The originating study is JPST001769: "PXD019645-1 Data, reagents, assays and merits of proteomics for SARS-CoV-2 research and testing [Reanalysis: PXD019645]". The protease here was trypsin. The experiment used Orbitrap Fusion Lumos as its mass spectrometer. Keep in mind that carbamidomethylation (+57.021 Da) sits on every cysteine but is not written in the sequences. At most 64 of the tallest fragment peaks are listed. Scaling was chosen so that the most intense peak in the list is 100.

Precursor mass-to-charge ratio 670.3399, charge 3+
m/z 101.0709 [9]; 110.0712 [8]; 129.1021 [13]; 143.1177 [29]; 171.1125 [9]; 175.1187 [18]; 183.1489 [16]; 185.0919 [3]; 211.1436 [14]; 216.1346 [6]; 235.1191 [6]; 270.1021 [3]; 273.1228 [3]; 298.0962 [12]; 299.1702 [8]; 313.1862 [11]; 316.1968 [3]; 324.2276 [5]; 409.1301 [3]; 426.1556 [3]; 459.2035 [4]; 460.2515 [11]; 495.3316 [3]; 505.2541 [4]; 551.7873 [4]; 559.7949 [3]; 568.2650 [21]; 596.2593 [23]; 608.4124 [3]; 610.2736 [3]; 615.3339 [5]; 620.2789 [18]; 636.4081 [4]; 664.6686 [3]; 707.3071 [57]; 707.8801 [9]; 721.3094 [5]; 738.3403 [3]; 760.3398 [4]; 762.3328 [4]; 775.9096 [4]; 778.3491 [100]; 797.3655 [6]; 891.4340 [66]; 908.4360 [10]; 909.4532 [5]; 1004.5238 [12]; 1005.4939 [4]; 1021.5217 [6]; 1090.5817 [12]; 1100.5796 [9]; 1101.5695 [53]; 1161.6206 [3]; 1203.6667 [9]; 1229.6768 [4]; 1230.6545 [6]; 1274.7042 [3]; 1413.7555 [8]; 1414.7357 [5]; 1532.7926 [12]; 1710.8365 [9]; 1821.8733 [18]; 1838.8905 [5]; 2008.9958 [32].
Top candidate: GLQCHPSKPLLASCGLDR (0.99)
Mods: only the fixed ones
Share of listed intensity explained: 86%
Peak labels:
y1	175.1187
y4	460.2515
y5	620.2789
y6	707.3071
y7	778.3491
y8	891.4340
y9	1004.5238
y10	1101.5695
y11	1229.6768
y11 2+	615.3339
y13	1413.7555
y14 2+	775.9096
y15	1710.8365
y16	1838.8905
b2	171.1125
b3	299.1702
b4	459.2035
b5	596.2593
b8	908.4360
b9	1005.4939
b10 2+	559.7949
y2-NH3	273.1228
y7-H2O	760.3398
y14-H2O	1532.7926
y16-NH3	1821.8733
b7-H2O	762.3328
b10-H2O	1100.5796
a2	143.1177
a5	568.2650
p-NH3 3+	664.6686
p	2008.9958
int(PL-CO)	183.1489
int(PS)	185.0919
int(PL)	211.1436
int(SK)	216.1346
int(HP)	235.1191
int(CH-CO)	270.1021
int(CH)	298.0962
int(PSK)	313.1862
int(PLL)	324.2276
int(QCH)	426.1556
int(PSKPLL)	636.4081
imm Q	101.0709
imm H	110.0712